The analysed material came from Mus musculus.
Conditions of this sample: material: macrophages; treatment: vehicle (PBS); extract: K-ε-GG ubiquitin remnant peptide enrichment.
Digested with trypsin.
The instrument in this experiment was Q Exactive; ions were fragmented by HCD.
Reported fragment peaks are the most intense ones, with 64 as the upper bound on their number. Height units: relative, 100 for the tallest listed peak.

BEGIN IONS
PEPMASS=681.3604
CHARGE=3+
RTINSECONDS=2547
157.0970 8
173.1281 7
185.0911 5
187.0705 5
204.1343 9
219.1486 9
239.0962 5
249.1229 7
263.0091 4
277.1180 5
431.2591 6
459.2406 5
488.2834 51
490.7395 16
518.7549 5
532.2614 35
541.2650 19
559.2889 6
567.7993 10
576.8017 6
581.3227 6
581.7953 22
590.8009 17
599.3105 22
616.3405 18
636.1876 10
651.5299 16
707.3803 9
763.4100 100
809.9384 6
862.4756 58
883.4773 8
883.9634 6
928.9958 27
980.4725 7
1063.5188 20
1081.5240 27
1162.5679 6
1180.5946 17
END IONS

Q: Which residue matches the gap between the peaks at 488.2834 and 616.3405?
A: The gap amounts to 128.0571; the matching residue is glutamine (Q) at residue mass 128.0586.

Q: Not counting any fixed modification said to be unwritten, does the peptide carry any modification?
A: Yes: a diglycine remnant of ubiquitin on K2.

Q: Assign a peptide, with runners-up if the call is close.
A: VK(+114.04)HEVSGETVVFQGGGLGK (almost certain, 99%)

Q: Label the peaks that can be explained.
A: y8 at 763.4100; y9 at 862.4756; y6 at 488.2834; b9-H2O++ at 532.2614; b9 at 1081.5240; y7-NH3 at 599.3105; b10-H2O++ at 581.7953; b9-H2O at 1063.5188; b9++ at 541.2650; y7 at 616.3405; b10++ at 590.8009; b10 at 1180.5946; b8++ at 490.7395; b5 at 707.3803; y2 at 204.1343; b8 at 980.4725; y5 at 431.2591; b10-H2O at 1162.5679; GE internal at 187.0705

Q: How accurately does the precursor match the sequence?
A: Calculated m/z 681.3604 implies an error of +0.1 ppm.

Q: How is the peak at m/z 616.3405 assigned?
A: The peak at m/z 616.3405 belongs to y7, i.e. the last 7 residues (QGGGLGK), charge 1+.